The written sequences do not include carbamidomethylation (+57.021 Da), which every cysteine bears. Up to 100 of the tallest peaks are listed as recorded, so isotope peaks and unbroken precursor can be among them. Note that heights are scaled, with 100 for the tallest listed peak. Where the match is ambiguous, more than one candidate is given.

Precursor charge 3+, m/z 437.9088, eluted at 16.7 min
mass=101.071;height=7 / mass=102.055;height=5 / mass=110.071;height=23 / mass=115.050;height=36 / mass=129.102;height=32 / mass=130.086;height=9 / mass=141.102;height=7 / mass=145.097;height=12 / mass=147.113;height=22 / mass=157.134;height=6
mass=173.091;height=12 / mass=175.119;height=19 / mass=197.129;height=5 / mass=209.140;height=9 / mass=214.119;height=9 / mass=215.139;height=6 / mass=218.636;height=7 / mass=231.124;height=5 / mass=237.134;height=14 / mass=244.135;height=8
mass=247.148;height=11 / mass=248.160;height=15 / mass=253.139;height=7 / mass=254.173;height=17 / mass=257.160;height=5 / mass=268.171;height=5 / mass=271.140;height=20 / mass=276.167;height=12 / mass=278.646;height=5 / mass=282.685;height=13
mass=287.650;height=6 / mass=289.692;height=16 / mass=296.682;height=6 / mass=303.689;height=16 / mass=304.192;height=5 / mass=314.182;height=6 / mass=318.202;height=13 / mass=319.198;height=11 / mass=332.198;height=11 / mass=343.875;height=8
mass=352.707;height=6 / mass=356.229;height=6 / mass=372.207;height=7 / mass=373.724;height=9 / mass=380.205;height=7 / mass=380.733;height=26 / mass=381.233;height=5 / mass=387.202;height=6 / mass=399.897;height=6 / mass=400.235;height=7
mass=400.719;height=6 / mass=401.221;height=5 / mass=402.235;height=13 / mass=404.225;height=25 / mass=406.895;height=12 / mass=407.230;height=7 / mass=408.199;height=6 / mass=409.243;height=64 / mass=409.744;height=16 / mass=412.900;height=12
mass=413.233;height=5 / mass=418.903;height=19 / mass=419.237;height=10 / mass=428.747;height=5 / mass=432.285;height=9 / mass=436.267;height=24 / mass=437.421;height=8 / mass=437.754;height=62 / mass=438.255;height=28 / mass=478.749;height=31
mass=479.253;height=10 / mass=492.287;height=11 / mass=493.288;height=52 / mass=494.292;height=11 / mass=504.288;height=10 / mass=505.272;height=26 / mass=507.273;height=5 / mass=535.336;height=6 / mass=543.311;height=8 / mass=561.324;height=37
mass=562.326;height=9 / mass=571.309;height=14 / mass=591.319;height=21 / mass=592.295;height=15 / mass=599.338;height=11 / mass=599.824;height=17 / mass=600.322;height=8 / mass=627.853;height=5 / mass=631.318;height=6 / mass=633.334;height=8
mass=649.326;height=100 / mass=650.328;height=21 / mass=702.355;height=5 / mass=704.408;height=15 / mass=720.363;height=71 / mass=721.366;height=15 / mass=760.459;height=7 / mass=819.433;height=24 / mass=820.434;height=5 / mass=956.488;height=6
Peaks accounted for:
175.119: y1 +R
276.167: y2 +T
404.225: y3 +Q
505.272: y4 +T
253.139: y4^2
649.326: y6 +GS
720.363: y7 +A
819.433: y8 +V
956.488: y9 +H
478.749: y9^2
356.229: b2 +IK(+114.04)
493.288: b3 +H
247.148: b3^2
296.682: b4^2 +V
332.198: b5^2 +A
387.202: y3-NH3
244.135: y4-H2O^2
287.650: y5-H2O^2
631.318: y6-H2O
702.355: y7-H2O
101.071: imm. Q
110.071: imm. H
479.253: y9^2 13C
494.292: b3 13C
650.328: y6 13C
721.366: y7 13C
820.434: y8 13C
First choice: IK(+114.04)HVAGSTQTR (99%)
Mods: a diglycine remnant of ubiquitin on K2
Formula: C54H94N20O18
Calculated mass: 1310.7055 Da
Mass error: -0.7 ppm
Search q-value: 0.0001
Taxon: Mus musculus
Precursor neutral mass: 1310.705 Da

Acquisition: Species: Mus musculus. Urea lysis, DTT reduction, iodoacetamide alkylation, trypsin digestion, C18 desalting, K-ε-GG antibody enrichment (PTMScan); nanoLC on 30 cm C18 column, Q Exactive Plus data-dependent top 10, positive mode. Sample details: material: macrophages; treatment: interleukin-4; extract: K-ε-GG ubiquitin remnant peptide enrichment. Digestion: trypsin. Fragment ions were generated by HCD.